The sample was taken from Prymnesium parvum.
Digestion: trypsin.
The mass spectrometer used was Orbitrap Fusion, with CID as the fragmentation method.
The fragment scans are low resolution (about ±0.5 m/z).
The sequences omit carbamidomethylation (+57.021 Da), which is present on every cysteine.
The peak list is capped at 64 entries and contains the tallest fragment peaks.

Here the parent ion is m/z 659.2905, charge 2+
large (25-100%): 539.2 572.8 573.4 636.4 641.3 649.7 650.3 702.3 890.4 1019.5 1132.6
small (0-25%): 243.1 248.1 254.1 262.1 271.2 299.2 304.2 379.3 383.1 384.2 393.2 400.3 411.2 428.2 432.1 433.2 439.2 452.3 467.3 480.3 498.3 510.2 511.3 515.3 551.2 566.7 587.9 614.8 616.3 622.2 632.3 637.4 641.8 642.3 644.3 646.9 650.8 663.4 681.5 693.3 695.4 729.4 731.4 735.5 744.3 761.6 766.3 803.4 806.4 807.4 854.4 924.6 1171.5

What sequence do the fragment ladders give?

The precursor's neutral mass is 1316.566 Da, given m/z 659.2905 and charge 2+.

The y-ion series, read from the C-terminus, with a start of 19.018 (water plus a proton):
y2 248.1: +229.1 = tentatively D + N, or K/Q + T, order unknown
y3 379.3: +131.2 = M
y4 539.2: +159.9 = C(+57.02)
y5 702.3: +163.1 = Y
y6 803.4: +101.1 = T
y7 890.4: +87.0 = S
y8 1019.5: +129.1 = E
y9 1132.6: +113.1 = L/I
Last y -> MH+ (whole peptide): 185.0 = tentatively A + N, or G + K/Q, order unknown

Reading the b ions from the N-terminus, with a proton (1.007) as the start:
b 299.2: +298.2 = unidentified residues
b 428.2: +129.0 = E
b 515.3: +87.1 = S
b 616.3: +101.0 = T
b 1171.5: +555.2 = unidentified residues
The gap from the last b ion to the whole peptide (MH+, less water) is 128.1, which corresponds to K/Q

b 1171.5 plus y 248.1 differs from the neutral mass plus two protons by 101.0 = T

These singly charged ions give only part of the sequence: {185.0}LESTYCMT(K/Q). Each L may be isoleucine.

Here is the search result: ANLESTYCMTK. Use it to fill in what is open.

AN accounts for the 185.0 gap (calc. 185.080).
The whole peptide comes to 1316.574 Da, against 1316.566 measured.

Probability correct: 0.99
Peak identities: 890.4 (y7) | 650.3 (precursor-H2O++) | 1019.5 (y8) | 539.2 (y4) | 702.3 (y5) | 1132.6 (y9) | 299.2 (b3) | 428.2 (b4) | 803.4 (y6) | 411.2 (b4-NH3) | 566.7 (y9++) | 510.2 (y8++) | 271.2 (a3) | 400.3 (a4) | 515.3 (b5) | 1171.5 (b10) | 248.1 (y2) | 379.3 (y3) | 616.3 (b6) | 498.3 (b5-NH3) | 614.8 (y10-H2O++)